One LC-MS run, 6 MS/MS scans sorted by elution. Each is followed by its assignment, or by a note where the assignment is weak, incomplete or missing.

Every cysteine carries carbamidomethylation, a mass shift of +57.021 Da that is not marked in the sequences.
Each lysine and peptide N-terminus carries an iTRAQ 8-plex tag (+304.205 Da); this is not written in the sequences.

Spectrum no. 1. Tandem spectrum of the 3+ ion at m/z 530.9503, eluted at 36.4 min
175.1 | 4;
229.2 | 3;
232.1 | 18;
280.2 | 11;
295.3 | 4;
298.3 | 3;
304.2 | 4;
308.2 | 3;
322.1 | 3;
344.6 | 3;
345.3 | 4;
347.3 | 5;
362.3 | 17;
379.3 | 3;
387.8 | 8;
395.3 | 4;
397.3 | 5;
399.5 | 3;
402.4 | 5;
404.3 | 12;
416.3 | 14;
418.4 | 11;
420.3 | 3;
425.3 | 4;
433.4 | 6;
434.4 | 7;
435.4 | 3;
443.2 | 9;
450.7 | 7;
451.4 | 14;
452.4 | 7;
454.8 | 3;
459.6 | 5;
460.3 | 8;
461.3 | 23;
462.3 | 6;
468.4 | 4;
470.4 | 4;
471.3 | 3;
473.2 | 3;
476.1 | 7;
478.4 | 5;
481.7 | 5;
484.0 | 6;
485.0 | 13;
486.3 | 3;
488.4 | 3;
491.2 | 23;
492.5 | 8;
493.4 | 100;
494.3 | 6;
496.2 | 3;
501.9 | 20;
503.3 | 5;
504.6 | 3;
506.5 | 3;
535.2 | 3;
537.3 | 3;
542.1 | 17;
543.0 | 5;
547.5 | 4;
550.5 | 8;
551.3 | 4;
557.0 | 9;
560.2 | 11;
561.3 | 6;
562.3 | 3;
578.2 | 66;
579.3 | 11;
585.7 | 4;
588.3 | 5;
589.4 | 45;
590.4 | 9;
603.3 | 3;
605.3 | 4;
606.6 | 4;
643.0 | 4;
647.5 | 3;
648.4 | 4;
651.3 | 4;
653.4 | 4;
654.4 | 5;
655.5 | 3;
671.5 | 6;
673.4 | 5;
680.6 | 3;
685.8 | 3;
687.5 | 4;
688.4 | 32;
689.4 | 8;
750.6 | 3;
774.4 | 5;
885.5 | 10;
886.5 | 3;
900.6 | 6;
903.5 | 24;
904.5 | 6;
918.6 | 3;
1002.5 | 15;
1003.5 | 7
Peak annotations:
* 175.1 = y1 +R
* 232.1 = y2 +G
* 404.3 = y4 +GD
* 491.2 = y5 +S
* 578.2 = y6 +S
* 774.4 = y8 +T[Dehydrated]I
* 387.8 = y8(2+)
* 903.5 = y9 +E
* 1002.5 = y10 +V
* 501.9 = y10(2+)
* 362.3 = b1 +G
* 461.3 = b2 +V
* 589.4 = b3 +Q
* 688.4 = b4 +V
* 900.6 = b6 +ET[Dehydrated]
* 473.2 = y5-H2O
* 557.0 = y11-H2O(2+)
* 542.1 = b8-H2O(2+)
* 443.2 = y9-H2O(2+) or b2-H2O
* 462.3 = b2 iso1
* 579.3 = y6 iso1
* 590.4 = b3 iso1
* 689.4 = b4 iso1
* 904.5 = y9 iso1
* 1003.5 = y10 iso1
Matches:
- GVQVET[Dehydrated]ISSGDGR | 0.65
- GVQVETIS[Dehydrated]SGDGR | 0.15
- none of these | 0.20

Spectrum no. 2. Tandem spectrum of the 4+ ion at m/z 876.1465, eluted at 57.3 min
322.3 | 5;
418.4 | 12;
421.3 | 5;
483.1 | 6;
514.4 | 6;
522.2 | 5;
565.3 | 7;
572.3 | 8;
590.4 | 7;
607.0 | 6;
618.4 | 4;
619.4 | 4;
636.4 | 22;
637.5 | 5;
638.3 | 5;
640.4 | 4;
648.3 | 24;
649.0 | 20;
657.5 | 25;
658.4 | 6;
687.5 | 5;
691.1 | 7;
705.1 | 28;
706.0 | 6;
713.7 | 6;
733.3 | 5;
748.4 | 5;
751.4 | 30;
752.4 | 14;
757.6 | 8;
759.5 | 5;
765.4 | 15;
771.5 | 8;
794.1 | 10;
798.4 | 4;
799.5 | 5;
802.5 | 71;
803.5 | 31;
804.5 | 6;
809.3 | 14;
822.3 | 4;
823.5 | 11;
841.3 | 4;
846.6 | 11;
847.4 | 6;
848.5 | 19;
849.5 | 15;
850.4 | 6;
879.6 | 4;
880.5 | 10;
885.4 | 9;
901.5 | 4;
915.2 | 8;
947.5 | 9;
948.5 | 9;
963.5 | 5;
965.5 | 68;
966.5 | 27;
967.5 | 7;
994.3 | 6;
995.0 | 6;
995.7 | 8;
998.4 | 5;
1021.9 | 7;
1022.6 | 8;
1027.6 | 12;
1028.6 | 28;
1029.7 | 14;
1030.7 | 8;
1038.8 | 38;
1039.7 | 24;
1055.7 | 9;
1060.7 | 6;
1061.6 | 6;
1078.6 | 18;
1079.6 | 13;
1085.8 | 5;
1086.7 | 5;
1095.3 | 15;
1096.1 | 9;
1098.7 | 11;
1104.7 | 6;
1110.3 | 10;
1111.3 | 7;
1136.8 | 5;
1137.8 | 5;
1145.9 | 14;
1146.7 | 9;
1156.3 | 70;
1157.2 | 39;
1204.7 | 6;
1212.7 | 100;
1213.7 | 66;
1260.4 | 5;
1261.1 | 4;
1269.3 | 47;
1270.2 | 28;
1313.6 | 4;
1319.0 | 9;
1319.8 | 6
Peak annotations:
* 322.3 = y2 +M[Oxidation]R
* 421.3 = y3 +V
* 636.4 = y5 +NT
* 751.4 = y6 +D
* 965.5 = y8 +VD
* 1078.6 = y9 +L
* 915.2 = y16(2+)
* 995.0 = y17(2+) +C
* 1038.8 = y18(2+) +S
* 1095.3 = y19(2+) +I
* 1145.9 = y20(2+) +T
* 418.4 = b1 +I
* 1027.6 = b6
* 1098.7 = b17(2+)
* 1156.3 = b18(2+) +D
* 1212.7 = b19(2+) +I
* 1269.3 = b20(2+) +L
* 1319.0 = b21(2+) +V
* 618.4 = y5-H2O
* 619.4 = y5-NH3
* 848.5 = y7-H2O
* 947.5 = y8-H2O
* 948.5 = y8-NH3
* 1061.6 = y9-NH3
* 637.5 = y5 iso1
* 752.4 = y6 iso1
* 966.5 = y8 iso1
* 1079.6 = y9 iso1
Matches:
- IMEEGM[Dioxidation]GQTISCPAHGCDILVDDNTVM[Oxidation]R | 0.55
- IM[Dioxidation]EEGMGQTISCPAHGCDILVDDNTVM[Oxidation]R | 0.30
- none of these | 0.15

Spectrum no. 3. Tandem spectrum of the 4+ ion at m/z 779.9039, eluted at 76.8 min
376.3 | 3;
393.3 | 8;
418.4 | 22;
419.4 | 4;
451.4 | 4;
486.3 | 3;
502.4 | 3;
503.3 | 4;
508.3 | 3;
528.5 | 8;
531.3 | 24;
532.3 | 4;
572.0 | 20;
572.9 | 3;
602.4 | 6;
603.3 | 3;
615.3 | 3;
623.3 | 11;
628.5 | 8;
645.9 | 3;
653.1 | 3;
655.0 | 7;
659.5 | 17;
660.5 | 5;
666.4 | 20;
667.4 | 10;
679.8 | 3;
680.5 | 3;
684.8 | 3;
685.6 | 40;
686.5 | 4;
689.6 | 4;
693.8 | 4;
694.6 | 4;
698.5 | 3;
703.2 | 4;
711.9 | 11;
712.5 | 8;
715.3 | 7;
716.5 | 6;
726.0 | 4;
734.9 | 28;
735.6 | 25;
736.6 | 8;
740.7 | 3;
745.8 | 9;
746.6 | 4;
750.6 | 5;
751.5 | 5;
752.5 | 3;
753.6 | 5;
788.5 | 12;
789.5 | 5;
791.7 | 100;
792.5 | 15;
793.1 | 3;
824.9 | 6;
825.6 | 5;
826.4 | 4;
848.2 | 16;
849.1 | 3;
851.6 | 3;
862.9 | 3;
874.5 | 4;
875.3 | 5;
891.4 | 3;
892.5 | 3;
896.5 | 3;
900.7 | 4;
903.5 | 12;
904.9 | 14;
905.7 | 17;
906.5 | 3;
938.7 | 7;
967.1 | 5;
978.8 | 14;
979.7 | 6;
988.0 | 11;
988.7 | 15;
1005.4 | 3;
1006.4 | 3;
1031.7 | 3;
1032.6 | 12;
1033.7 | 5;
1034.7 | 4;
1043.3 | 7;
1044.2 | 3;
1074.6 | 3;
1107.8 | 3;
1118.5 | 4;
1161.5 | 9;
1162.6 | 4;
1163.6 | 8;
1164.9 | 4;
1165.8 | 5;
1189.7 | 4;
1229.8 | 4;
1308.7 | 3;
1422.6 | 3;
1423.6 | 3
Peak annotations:
* 393.3 = y2 +W[Dioxidation]R
* 508.3 = y3 +D
* 623.3 = y4 +D
* 572.0 = y6(2+) +SK
* 685.6 = y8(2+) +NL
* 734.9 = y9(2+) +V
* 791.7 = y10(2+) +L
* 848.2 = y11(2+) +I
* 904.9 = y12(2+) +N
* 978.8 = y13(2+) +M[Oxidation]
* 418.4 = b1 +L
* 531.3 = b2 +L
* 659.5 = b3 +Q
* 788.5 = b4 +E
* 903.5 = b5 +D
* 1032.6 = b6 +E
* 1161.5 = b7 +E
* 1308.7 = b8 +M[Oxidation]
* 1422.6 = b9 +N
* 711.9 = b9(2+)
* 988.0 = b14(2+)
* 419.4 = b1 iso1
* 532.3 = b2 iso1
* 660.5 = b3 iso1
* 789.5 = b4 iso1
* 1033.7 = b6 iso1
* 1162.6 = b7 iso1
Matches:
- LLQEDEEM[Oxidation]NILVNLSKDDW[Dioxidation]R | 0.90

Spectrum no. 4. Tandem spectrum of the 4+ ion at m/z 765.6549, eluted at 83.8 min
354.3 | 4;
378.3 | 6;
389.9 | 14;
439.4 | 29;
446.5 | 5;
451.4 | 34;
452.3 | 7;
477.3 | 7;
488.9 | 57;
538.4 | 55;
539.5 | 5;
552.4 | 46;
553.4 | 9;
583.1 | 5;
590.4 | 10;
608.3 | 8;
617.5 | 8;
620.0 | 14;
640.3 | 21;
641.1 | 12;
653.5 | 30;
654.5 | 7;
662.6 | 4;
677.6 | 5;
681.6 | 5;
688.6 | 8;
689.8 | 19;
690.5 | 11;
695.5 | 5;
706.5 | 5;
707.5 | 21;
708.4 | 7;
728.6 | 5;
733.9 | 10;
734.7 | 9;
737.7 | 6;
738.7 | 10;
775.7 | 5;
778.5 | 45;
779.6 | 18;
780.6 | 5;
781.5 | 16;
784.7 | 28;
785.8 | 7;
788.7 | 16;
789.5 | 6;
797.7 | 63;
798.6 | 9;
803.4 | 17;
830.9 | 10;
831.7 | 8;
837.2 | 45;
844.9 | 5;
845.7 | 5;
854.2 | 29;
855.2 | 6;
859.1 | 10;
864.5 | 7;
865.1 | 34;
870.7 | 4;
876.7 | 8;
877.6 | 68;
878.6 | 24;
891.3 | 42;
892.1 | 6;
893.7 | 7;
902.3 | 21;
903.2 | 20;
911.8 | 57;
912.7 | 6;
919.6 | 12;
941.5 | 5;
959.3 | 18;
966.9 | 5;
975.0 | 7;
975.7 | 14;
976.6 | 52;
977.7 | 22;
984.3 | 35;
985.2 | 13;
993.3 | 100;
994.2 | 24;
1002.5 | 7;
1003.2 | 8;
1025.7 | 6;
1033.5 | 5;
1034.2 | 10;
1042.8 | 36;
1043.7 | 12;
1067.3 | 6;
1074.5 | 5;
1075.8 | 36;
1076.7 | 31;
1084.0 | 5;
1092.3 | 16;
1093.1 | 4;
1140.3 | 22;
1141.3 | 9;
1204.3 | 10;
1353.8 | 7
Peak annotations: none
Matches: none found

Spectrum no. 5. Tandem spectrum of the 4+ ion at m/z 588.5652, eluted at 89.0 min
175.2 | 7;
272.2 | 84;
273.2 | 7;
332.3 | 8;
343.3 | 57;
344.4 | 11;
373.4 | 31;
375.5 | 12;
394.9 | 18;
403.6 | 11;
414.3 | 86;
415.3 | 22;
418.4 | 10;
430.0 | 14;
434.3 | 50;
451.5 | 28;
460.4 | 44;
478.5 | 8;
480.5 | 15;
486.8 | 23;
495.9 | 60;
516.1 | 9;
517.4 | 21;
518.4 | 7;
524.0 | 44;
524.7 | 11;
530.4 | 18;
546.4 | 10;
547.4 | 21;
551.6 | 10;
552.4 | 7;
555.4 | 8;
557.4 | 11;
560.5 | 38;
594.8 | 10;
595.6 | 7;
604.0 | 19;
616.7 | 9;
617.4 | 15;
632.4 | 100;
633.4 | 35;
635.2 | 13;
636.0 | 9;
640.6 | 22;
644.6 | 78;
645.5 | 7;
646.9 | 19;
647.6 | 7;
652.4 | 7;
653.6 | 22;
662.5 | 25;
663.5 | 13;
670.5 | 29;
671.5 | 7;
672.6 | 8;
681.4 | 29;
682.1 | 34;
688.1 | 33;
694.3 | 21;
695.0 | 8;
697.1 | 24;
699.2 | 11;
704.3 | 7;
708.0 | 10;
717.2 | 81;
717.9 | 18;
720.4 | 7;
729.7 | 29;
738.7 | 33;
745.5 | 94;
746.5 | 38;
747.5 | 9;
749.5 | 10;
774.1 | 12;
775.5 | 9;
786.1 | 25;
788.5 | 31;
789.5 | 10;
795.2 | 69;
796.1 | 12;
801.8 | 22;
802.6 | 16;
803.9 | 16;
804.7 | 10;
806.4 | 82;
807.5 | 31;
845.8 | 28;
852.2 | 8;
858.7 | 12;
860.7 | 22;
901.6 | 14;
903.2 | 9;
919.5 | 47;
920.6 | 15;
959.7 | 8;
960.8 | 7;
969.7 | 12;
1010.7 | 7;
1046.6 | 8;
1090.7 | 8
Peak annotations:
* 175.2 = y1 +R
* 272.2 = y2 +P
* 343.3 = y3 +A
* 414.3 = y4 +A
* 632.4 = y5 +W[Dioxidation]
* 745.5 = y6 +I
* 373.4 = y6(2+)
* 858.7 = y7 +L
* 430.0 = y7(2+)
* 480.5 = y8(2+) +T
* 1046.6 = y9 +S
* 524.0 = y9(2+)
* 681.4 = y12(2+) +ESV
* 717.2 = y13(2+) +A
* 845.8 = y16(2+) +SGL
* 903.2 = y17(2+) +D
* 434.3 = b1 +E
* 547.4 = b2 +L
* 662.5 = b3 +D
* 749.5 = b4 +S
* 806.4 = b5 +G
* 919.5 = b6 +L
* 604.0 = b9(2+) +AES
* 653.6 = b10(2+) +V
* 697.1 = b11(2+) +S
* 803.9 = b13(2+) +TL
* 860.7 = b14(2+) +I
* 969.7 = b15(2+) +W[Dioxidation]
* 672.6 = y12-H2O(2+)
* 594.8 = b9-H2O(2+)
* 644.6 = b10-H2O(2+)
* 688.1 = b11-H2O(2+)
* 738.7 = b12-H2O(2+)
* 795.2 = b13-H2O(2+)
* 415.3 = y4 iso1
* 633.4 = y5 iso1
* 663.5 = b3 iso1
* 746.5 = y6 iso1
* 807.5 = b5 iso1
* 920.6 = b6 iso1
Matches:
- ELDSGLAESVSTLIW[Dioxidation]AAPR | 0.90

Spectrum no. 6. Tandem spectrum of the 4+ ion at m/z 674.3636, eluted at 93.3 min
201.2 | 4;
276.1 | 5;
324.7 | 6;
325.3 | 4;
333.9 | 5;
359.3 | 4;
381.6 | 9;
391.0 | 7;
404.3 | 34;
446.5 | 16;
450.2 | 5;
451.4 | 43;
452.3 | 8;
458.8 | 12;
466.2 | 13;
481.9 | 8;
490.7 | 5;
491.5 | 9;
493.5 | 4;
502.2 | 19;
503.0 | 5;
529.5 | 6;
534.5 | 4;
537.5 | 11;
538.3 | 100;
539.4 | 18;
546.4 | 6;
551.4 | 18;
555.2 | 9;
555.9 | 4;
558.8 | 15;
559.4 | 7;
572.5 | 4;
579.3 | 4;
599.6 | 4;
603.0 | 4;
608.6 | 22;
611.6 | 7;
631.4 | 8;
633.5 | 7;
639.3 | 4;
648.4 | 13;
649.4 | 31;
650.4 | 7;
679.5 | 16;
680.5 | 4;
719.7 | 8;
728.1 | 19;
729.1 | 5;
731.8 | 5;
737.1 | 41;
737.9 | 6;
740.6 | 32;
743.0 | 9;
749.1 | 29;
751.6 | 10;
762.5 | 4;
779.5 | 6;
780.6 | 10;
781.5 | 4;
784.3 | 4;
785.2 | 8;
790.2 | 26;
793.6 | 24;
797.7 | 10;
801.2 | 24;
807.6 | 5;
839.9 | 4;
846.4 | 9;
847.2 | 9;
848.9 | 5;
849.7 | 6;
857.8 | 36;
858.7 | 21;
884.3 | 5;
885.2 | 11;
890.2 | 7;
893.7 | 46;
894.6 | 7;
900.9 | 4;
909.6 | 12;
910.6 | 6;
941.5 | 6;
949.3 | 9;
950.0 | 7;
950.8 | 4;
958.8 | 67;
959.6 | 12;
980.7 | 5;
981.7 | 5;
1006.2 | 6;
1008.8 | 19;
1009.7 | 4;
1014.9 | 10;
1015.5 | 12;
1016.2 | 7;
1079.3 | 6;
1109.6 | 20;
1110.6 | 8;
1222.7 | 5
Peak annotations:
* 451.4 = y1 +K
* 538.3 = y2 +S
* 779.5 = y4 +LQ
* 458.8 = y5(2+) +D[Cation:Na]
* 608.6 = y8(2+) +VIS
* 737.1 = y10(2+) +QE
* 793.6 = y11(2+) +L
* 857.8 = y12(2+) +E
* 893.7 = y13(2+) +A
* 1008.8 = y15(2+) +TE
* 404.3 = b1 +V
* 551.4 = b2 +F
* 679.5 = b3 +Q
* 909.6 = b5 +TE
* 980.7 = b6 +A
* 1109.6 = b7 +E
* 1222.7 = b8 +L
* 740.6 = b10(2+) +QE
* 790.2 = b11(2+) +V
* 846.4 = b12(2+) +I
* 958.8 = b14(2+) +SD[Cation:Na]
* 1014.9 = b15(2+) +L
* 648.4 = y3-H2O
* 649.4 = y3-NH3
* 728.1 = y10-H2O(2+)
* 452.3 = y1 iso1
* 539.4 = y2 iso1
* 650.4 = y3-NH3 iso1
* 680.5 = b3 iso1
* 910.6 = b5 iso1
* 1110.6 = b7 iso1
Matches:
- VFQTEAELQEVISDLQSK, carrying a sodium ion in place of a proton (+21.982 Da) at an undetermined site | 0.90

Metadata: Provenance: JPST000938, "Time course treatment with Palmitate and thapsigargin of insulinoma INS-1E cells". Taxon: Rattus rattus. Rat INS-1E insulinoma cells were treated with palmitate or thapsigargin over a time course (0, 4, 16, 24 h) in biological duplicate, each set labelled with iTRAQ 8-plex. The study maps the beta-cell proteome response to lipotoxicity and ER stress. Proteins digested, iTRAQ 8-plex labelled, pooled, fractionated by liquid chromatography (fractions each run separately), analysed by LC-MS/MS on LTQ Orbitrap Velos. The sample: material: INS-1E insulinoma cells; strain: INS-1E. The protease here was trypsin. MS instrument: LTQ Orbitrap Velos | fragmentation: CID. Fragment tolerance: 0.5 m/z.